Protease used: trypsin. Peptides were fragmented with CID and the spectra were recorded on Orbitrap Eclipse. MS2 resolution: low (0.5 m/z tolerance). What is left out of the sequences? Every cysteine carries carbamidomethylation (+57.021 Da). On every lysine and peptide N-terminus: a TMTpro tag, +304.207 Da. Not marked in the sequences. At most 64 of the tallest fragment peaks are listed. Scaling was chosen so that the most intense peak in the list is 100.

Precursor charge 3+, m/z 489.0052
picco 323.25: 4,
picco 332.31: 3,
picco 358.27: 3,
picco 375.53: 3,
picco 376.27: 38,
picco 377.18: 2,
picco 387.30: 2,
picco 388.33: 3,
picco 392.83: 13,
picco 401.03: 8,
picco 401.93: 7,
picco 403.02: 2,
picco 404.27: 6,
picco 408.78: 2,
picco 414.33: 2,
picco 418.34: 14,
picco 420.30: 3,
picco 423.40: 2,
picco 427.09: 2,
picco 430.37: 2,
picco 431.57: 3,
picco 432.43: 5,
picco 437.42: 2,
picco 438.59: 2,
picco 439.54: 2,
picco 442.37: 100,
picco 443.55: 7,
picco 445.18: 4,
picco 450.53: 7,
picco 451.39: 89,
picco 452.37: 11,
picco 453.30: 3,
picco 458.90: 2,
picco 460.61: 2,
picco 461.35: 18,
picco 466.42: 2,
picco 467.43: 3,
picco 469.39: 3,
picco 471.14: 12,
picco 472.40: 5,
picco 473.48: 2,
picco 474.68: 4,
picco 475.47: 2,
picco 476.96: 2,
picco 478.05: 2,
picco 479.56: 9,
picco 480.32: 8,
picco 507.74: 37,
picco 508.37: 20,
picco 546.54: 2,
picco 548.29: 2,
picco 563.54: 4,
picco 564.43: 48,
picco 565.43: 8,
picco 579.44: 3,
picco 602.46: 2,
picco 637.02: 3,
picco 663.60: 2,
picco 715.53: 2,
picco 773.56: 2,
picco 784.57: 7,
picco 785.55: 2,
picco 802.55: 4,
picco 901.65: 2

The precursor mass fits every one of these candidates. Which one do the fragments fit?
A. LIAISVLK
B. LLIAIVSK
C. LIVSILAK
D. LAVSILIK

Which one? A, LIAISVLK. Matched b and y fragment ions: 12 for A, 6 for B, 3 for C and 5 for D.

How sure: 99%
Labelled peaks: b5-H2O^2+ (392.83); b1 (418.34); y5^2+ (432.43); b6-H2O^2+ (442.37); y1 (451.39); y1 isotope (452.37); b7^2+ (507.74); y2 (564.43); y2 isotope (565.43); b5 (802.55); b6 (901.65)